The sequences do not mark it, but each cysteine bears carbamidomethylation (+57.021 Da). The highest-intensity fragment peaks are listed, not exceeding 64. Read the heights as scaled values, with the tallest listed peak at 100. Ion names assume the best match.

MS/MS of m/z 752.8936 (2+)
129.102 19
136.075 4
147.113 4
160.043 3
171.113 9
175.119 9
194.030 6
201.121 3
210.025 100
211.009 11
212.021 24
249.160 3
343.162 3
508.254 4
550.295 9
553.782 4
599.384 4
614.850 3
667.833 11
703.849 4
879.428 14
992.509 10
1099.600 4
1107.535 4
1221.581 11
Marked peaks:
y(1) +R: 175.119
y(4) +GFE: 508.254
y(7) +KNE: 879.428
y(8) +L: 992.509
y(9)^2 +N: 553.782
y(10) +D: 1221.581
y(11)^2 +I: 667.833
b(2) +VA: 171.113
internal IDN: 343.162
Rank 1: VAIDNLKNEGFER 99%
Modified residues: none | Formula: C65H105N19O22 | Calculated monoisotopic mass: 1503.7682 Da | Precursor error: +3.0 ppm | Intensity explained: 27% | Cleavages seen: 7 of 12 | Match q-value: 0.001 | Order not shown by the fragments: V1-A2, K7-E9, G10-E12

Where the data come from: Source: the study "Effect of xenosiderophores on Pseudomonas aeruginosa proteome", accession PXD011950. This one is from Pseudomonas aeruginosa PAO1. Experimental condition: strain: PAO1; material: cell lysate; medium: iron-starvation medium. The protein sample was treated with trypsin for digestion. Acquisition instrument: Q Exactive.